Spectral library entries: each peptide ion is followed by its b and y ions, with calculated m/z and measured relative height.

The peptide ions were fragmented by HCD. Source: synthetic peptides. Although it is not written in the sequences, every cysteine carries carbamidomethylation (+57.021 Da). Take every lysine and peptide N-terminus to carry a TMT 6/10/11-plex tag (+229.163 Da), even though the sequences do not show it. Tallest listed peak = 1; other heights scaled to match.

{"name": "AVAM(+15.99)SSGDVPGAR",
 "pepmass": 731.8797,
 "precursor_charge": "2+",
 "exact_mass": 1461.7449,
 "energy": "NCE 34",
 "mz": [175.119,246.156,301.207,303.178,400.230,400.276,471.313,499.299,614.326,618.348,671.347,705.380,758.379,845.411,964.461,1063.529],
 "rel": [0.23,0.02,0.45,0.01,0.24,0.27,0.23,1.00,0.01,0.02,0.06,0.01,0.13,0.11,0.07,0.02],
 "ann": ["y1","y2","b1","y3","y4","b2","b3","y5","y6","b4","y7","b5","y8","y9","b8","b9"]}

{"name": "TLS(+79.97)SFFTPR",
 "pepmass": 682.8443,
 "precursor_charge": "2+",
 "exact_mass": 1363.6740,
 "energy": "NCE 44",
 "mz": [175.119,272.172,331.218,373.219,444.302,520.288,667.356,754.388],
 "rel": [0.83,1.00,0.86,0.24,0.35,0.15,0.10,0.22],
 "ann": ["y1","y2","b1","y3","b2","y4","y5","y6"]}

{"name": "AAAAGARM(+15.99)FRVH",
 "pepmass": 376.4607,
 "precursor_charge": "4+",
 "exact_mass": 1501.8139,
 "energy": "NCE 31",
 "mz": [156.077,255.145,301.207,330.508,354.187,372.244,399.743,411.246,416.899,443.282,466.748,495.259,514.319,530.777,558.315,566.296,601.814],
 "rel": [0.14,0.03,0.45,0.01,0.05,1.00,0.01,0.02,0.06,0.57,0.02,0.23,0.02,0.17,0.02,0.03,0.01],
 "ann": ["y1","y2","b1","y8+++","y9+++","b2","b7++","y3","b10+++","b3","y7++","y8++","b4","y9++","y4","y10++","y11++"]}

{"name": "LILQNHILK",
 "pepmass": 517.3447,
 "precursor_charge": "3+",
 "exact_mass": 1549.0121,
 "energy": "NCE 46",
 "mz": [343.254,376.276,456.338,474.795,489.360,569.422,602.444,697.481,739.503,811.524],
 "rel": [0.79,0.57,0.97,0.02,1.00,0.62,0.30,0.46,0.03,0.29],
 "ann": ["b1","y1","b2","b6++","y2","b3","y3","b4","y4","b5"]}

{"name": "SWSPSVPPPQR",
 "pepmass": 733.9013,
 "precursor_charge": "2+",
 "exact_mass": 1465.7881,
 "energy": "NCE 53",
 "mz": [175.119,303.178,317.202,400.230,497.283,503.282,590.314,594.336,687.366,774.398],
 "rel": [0.79,0.03,1.00,0.18,0.27,0.35,0.50,0.23,0.03,0.18],
 "ann": ["y1","y2","b1","y3","y4","b2","b3","y5","b4","b5"]}

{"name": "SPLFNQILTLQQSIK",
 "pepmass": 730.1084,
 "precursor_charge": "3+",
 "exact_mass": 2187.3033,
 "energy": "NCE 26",
 "mz": [376.276,416.758,473.300,489.360,527.339,576.392,580.366,674.407,704.450,788.450,832.509,916.509,945.593,1029.593,1046.641,1142.677,1159.725,1243.725,1356.809,1484.867],
 "rel": [0.96,0.10,0.07,0.63,0.26,1.00,0.07,0.16,0.90,0.12,0.95,0.66,0.15,0.53,0.40,0.42,0.26,0.15,0.18,0.08],
 "ann": ["y1","y5++","y6++","y2","b3","y3","y8++","b4","y4","b5","y5","b6","y6","b7","y7","b8","y8","b9","b10","b11"]}

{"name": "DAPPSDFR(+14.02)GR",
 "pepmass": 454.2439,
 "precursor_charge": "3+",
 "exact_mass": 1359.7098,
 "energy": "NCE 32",
 "mz": [175.119,232.140,275.166,332.680,345.197,416.234,424.722,473.249,508.767,513.287,549.326,593.806,812.399],
 "rel": [0.01,0.01,1.00,0.01,0.09,0.27,0.01,0.05,0.09,0.03,0.01,0.01,0.17],
 "ann": ["y1","y2","y4++","y5++","b1","b2","y7++","y8++","y9++","b3","y4","b9++","b6"]}

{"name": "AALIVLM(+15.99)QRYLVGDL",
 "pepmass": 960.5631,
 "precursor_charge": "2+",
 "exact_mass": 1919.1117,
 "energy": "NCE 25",
 "mz": [301.207,372.244,403.219,485.328,598.413,621.384,679.366,697.481,702.915,759.457,808.992,810.565,835.467,837.502,895.016,957.600,963.526,1085.659,1110.561,1223.645,1322.714,1435.798],
 "rel": [0.07,0.08,0.04,0.14,0.16,0.05,0.03,0.13,0.06,0.12,0.56,0.09,0.05,0.10,1.00,0.05,0.03,0.03,0.06,0.07,0.12,0.07],
 "ann": ["b1","b2","y4","b3","b4","b9++","y6","b5","b10++","b11++","b12++","b6","y7","b13++","b14++","b7","y8","b8","y9","y10","y11","y12"]}

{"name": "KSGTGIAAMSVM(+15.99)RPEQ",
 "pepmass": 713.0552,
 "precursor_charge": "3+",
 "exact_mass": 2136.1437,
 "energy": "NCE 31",
 "mz": [147.076,294.218,337.734,366.244,373.172,416.768,445.279,497.228,501.821,529.273,537.340,572.858,587.428,638.378,676.308,681.894,731.429,775.377,804.946,862.409,882.997,889.551,993.449,1002.635,1064.486,1073.672,1135.523,1144.709],
 "rel": [0.10,0.04,0.02,0.05,0.18,0.13,0.34,0.03,0.75,0.07,0.93,1.00,0.02,0.44,0.11,0.39,0.13,0.08,0.05,0.21,0.04,0.05,0.13,0.04,0.12,0.04,0.14,0.04],
 "ann": ["y1","b1++","b2++","b3++","y3","b4++","b5++","y8++","b6++","y4","b7++","b8++","b1","b9++","y5","b10++","b11++","y6","b12++","y7","b13++","b5","y8","b6","y9","b7","y10","b8"]}

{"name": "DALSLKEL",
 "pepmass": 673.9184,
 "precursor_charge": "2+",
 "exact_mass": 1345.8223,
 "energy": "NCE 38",
 "mz": [345.197,416.234,529.318,543.850,608.371,616.350,618.402,729.434,731.486,818.518,931.603,1002.640],
 "rel": [1.00,0.79,0.69,0.66,0.86,0.59,0.52,0.36,0.28,0.56,0.33,0.41],
 "ann": ["b1","b2","b3","b6++","b7++","b4","y3","b5","y4","y5","y6","y7"]}

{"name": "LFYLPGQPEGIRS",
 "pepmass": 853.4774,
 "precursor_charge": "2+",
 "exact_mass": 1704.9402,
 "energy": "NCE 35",
 "mz": [262.151,343.254,432.257,470.746,490.323,653.386,658.352,766.470,800.956,843.432,920.544,940.485,1048.603,1053.569,1216.632,1274.698,1363.700],
 "rel": [0.03,0.69,0.40,0.03,0.58,0.90,0.19,0.81,0.12,0.08,0.06,1.00,0.20,0.26,0.26,0.04,0.39],
 "ann": ["y2","b1","y4","y9++","b2","b3","y6","b4","b12++","y8","b6","y9","b7","y10","y11","b9","y12"]}

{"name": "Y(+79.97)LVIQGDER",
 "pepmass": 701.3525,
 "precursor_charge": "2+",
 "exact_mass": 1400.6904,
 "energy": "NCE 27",
 "mz": [175.119,304.162,419.188,473.200,476.210,586.284,604.269,685.352,717.353,798.436,816.421,926.495,929.505,1098.543,1227.586],
 "rel": [0.12,1.00,0.01,0.04,0.05,0.03,0.07,0.08,0.04,0.08,0.01,0.04,0.01,0.24,0.02],
 "ann": ["y1","y2","y3","b1","y4","b2","y5","b3","y6","b4","y7","b5","y8","b7","b8"]}

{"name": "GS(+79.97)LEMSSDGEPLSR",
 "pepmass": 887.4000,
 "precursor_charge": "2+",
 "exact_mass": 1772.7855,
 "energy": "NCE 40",
 "mz": [175.119,262.151,287.192,375.235,472.288,658.352,696.317,773.379,860.411,947.443,1078.483,1207.526,1320.610],
 "rel": [0.80,0.14,0.34,0.04,1.00,0.86,0.09,0.06,0.06,0.09,0.10,0.04,0.05],
 "ann": ["y1","y2","b1","y3","y4","y6","b4","y7","y8","y9","y10","y11","y12"]}

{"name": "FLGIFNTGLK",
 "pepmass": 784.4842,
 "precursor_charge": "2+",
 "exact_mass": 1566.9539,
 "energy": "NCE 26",
 "mz": [376.276,377.239,489.360,490.323,546.381,547.344,596.369,647.429,660.428,761.472,807.497,908.540,921.540,1021.624,1022.587,1078.646,1191.730,1192.693],
 "rel": [0.68,0.89,0.11,0.90,0.33,0.41,0.06,0.32,0.94,0.56,0.44,1.00,0.29,0.19,0.32,0.96,0.82,0.57],
 "ann": ["y1","b1","y2","b2","y3","b3","y9++","y4","b4","y5","b5","y6","b6","y7","b7","y8","y9","b9"]}